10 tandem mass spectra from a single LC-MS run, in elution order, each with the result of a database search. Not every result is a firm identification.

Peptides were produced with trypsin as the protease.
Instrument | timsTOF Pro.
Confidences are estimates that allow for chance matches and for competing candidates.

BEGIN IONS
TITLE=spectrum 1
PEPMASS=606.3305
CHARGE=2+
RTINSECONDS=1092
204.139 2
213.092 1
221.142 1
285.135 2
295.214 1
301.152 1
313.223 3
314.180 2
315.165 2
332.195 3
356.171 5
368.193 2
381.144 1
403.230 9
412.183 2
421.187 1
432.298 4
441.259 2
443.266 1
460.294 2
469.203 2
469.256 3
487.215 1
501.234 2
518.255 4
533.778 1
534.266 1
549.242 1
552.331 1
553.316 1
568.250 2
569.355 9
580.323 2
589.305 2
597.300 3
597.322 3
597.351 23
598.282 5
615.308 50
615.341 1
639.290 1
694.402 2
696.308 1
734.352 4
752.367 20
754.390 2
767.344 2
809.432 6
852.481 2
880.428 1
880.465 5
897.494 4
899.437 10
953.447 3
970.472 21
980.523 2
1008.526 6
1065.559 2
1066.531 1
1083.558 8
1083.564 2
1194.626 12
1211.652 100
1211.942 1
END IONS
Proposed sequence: none found

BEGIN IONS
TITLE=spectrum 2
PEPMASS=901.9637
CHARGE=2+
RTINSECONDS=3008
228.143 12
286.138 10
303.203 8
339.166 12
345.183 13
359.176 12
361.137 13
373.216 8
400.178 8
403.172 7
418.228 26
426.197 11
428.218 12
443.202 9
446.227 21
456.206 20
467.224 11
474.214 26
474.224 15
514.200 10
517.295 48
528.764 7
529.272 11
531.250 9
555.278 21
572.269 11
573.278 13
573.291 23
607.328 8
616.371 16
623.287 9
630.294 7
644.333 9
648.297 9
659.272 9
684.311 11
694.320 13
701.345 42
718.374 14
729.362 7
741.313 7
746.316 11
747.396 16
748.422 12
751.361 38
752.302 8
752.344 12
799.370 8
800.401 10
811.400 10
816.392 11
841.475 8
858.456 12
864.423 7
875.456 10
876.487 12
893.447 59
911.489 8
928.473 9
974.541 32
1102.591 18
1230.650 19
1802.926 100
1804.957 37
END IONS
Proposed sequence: LGSSEVQQVQMVVDGVK
Certainty: firm
Molecular formula: C76H131N21O27S | Bond coverage: 11 of 16
Labelled peaks:
1802.926  parent
893.447  parent-NH3^2+
517.295  y5
701.345  b7
974.541  y9
418.228  y4
573.291  b6
555.278  b6-H2O
446.227  a5
456.206  b5-H2O
1230.650  y11
1102.591  y10
616.371  y6
747.396  y7
474.224  b5
345.183  b4
361.137  internal GSSE
359.176  internal VQM
684.311  b7-NH3
875.456  y8
811.400  b8-H2O
928.473  b9
303.203  y3
607.328  y11-NH3^2+

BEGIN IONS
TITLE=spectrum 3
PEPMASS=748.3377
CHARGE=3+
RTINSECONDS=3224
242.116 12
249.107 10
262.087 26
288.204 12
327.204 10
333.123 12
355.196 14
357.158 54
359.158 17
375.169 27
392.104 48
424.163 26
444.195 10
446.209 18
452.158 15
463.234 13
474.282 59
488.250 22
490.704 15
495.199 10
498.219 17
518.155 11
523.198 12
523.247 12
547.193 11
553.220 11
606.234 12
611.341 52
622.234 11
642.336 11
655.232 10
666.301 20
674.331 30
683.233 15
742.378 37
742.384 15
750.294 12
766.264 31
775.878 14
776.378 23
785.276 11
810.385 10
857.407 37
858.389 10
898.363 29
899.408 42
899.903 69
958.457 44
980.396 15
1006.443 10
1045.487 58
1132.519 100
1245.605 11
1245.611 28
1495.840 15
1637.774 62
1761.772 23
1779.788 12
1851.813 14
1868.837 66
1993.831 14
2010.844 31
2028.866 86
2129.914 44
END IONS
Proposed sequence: LTC[Carbamidomethyl]AC[Carbamidomethyl]SGITLSSSYMHWIR
Certainty: good
Molecular formula: C96H151N27O29S3 | Bond coverage: 9 of 18
Labelled peaks:
899.903  y15^2+ M+1
474.282  y3
357.158  b3-H2O
611.341  y4
899.408  y15^2+
375.169  b3
776.378  y13^2+ M+1
446.209  b4
742.384  y5
775.878  y13^2+
606.234  b5
288.204  y2
750.294  b7
1006.443  y17-NH3^2+

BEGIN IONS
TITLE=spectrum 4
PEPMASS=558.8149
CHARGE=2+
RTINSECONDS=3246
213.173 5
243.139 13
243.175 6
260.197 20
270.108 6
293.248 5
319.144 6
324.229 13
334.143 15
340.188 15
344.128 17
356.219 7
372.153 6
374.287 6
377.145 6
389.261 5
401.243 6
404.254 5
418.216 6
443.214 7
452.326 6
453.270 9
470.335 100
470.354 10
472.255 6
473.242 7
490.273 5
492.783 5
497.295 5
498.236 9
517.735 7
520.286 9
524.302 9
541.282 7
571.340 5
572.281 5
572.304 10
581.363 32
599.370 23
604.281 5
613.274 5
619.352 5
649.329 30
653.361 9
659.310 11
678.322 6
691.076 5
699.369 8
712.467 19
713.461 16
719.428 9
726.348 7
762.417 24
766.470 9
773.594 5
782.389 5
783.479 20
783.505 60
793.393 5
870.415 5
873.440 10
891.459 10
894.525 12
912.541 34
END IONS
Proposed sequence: GFEALEPILK
Certainty: firm
Molecular formula: C53H85N11O15 | Bond coverage: 6 of 9
Labelled peaks:
470.335  y4
783.505  y7
912.541  y8
581.363  y5-H2O
599.370  y5
260.197  y2
712.467  y6
340.188  internal LEP
334.143  b3
324.229  internal PIL
894.525  y8-H2O
453.270  internal LEPI
766.470  y7-NH3
443.214  internal EALE
726.348  b7-H2O
243.175  y2-NH3
452.326  y4-H2O

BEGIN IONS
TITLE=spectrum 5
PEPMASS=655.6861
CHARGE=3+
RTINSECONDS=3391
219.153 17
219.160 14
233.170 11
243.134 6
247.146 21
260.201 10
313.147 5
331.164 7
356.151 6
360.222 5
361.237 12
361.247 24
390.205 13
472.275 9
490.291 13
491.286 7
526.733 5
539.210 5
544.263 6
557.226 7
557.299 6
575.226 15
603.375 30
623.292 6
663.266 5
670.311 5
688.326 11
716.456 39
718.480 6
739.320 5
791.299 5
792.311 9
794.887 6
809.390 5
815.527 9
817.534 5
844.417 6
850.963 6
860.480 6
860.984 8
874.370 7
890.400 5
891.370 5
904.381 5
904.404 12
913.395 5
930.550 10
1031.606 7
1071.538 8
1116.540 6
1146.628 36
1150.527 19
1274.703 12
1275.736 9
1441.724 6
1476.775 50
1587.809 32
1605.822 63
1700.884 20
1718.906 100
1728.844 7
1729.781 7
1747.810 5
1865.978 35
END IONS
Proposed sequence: VFIESDKDTDVLLETLK
Certainty: firm
Molecular formula: C88H145N19O31 | Bond coverage: 14 of 16
Labelled peaks:
1718.906  y15
1605.822  y14
1476.775  y13
716.456  y6
1146.628  y10
1865.978  y16
1587.809  b14-NH3
603.375  y5
361.247  y3
247.146  b2
1700.884  y15-H2O
1150.527  b10
219.153  a2
490.291  y4
390.205  internal FIE
1274.703  y11
930.550  y8
260.201  y2
815.527  y7
472.275  y4-H2O
1031.606  y9
331.164  internal SDK
844.417  b15-H2O^2+
794.887  y14-NH3^2+
243.134  internal IE
850.963  y15-H2O^2+
360.222  b3

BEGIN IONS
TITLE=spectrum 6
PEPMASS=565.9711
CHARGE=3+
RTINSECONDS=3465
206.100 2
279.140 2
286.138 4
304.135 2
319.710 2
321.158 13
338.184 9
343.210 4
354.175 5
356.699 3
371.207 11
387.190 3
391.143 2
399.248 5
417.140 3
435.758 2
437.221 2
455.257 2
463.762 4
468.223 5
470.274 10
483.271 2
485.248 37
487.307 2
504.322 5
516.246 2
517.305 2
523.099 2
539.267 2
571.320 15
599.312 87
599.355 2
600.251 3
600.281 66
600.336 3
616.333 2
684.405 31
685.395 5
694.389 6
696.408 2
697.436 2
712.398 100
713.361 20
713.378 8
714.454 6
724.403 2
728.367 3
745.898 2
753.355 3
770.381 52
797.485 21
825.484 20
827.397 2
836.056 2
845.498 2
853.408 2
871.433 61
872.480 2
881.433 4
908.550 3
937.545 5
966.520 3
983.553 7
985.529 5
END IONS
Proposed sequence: VRDVEILTGLDFYR
Certainty: firm
Molecular formula: C77H122N20O23 | Bond coverage: 10 of 13
Labelled peaks:
712.398  b6
599.312  b5
600.281  y4
871.433  y7
770.381  y6
485.248  y3
684.405  a6
797.485  a7
713.361  y5
825.484  b7
571.320  a5
321.158  y2-NH3
371.207  b3
470.274  b4
338.184  y2
983.553  b9
694.389  b6-H2O
354.175  b3-NH3
468.223  y3-NH3
286.138  internal GLD
343.210  a3
463.762  b8^2+
753.355  y6-NH3
387.190  internal TGLD
966.520  b9-NH3
356.699  b6^2+
455.257  b8-NH3^2+
853.408  y7-H2O
483.271  b9-H2O^2+

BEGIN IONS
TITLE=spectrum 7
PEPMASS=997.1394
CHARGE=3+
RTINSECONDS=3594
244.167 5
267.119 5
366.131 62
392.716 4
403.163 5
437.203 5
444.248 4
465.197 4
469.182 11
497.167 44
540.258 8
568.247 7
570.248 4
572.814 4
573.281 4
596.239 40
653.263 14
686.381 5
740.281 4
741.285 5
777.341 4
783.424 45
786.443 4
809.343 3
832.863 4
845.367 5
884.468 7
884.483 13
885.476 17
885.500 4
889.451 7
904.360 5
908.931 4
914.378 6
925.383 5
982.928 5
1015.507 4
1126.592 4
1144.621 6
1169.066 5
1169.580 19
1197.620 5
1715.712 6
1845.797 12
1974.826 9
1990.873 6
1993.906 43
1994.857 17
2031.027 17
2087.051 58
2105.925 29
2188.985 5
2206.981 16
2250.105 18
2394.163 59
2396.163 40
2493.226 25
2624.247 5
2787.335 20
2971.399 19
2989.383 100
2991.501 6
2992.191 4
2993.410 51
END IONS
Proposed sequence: TDYMVGSYGPRPNEYDFLTPLEEAPK
Certainty: good
Molecular formula: C135H197N31O44S | Bond coverage: 7 of 25
Labelled peaks:
2989.383  parent
783.424  y7
2105.925  b18
2206.981  b19
1845.797  b16
1974.826  b17-H2O
884.468  y8
914.378  b16-H2O^2+
1144.621  y10
686.381  y6
2188.985  b19-H2O
244.167  y2
1126.592  y10-H2O
444.248  y4
572.814  y10^2+
573.281  y5

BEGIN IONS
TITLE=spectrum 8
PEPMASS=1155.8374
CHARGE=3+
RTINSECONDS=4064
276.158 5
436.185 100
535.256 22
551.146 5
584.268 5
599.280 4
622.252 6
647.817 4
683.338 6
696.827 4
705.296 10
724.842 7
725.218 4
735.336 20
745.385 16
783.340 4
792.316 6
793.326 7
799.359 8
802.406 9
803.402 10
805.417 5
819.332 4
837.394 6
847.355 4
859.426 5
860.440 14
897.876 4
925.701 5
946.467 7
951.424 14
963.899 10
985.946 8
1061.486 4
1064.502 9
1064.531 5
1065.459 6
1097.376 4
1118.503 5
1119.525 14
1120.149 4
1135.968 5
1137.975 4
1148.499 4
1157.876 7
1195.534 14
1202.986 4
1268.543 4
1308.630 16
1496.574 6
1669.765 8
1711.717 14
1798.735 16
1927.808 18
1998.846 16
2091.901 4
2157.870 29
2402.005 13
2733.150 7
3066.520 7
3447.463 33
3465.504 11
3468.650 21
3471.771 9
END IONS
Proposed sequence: [Gln->pyro-Glu]-QHWGSSISDVMIC[Carbamidomethyl]AGGAGATSC[Carbamidomethyl]MGDSGGPLVC[Carbamidomethyl]EK
Certainty: good
Molecular formula: C141H221N41O51S5 | Bond coverage: 10 of 33
Labelled peaks:
436.185  y3
535.256  y4
745.385  y6
705.296  y13^2+
802.406  y7
946.467  y9
276.158  y2
1118.503  y11
859.426  y8
599.280  internal PLVC[Carbamidomethyl]E
1202.986  b24^2+
1061.486  y10

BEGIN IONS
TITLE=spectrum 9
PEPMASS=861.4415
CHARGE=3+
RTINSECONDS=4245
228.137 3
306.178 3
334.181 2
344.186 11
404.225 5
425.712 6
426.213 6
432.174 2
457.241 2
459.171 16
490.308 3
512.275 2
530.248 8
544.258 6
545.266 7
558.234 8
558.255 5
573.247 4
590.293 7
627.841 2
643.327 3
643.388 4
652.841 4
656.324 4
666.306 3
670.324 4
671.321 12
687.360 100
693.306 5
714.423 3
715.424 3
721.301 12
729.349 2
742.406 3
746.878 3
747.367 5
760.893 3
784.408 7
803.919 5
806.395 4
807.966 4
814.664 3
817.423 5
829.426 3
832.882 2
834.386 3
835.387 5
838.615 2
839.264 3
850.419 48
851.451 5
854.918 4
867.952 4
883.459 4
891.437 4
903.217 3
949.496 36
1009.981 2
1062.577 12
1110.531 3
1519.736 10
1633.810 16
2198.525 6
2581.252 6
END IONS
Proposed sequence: no peptide assigned

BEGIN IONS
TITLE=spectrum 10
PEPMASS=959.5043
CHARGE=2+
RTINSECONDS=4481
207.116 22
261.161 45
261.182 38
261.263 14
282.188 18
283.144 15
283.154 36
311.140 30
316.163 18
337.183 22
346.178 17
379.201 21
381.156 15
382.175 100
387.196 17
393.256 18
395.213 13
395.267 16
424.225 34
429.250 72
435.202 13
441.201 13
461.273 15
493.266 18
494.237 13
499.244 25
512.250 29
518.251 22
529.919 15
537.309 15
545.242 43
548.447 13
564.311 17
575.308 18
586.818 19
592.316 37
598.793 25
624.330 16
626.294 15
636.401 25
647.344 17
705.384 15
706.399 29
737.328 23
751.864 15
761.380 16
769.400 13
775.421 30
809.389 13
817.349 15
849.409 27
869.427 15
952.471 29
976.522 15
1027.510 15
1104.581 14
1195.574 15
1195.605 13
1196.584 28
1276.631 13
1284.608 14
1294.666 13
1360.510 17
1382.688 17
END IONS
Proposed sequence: LFYLSVPAFAYADIAEK
Certainty: good
Molecular formula: C94H136N18O25 | Bond coverage: 7 of 16
Labelled peaks:
261.161  b2
424.225  b3
575.308  y5
624.330  b5
1027.510  y9
705.384  b6-H2O
537.309  b4
1195.605  y11
1294.666  y12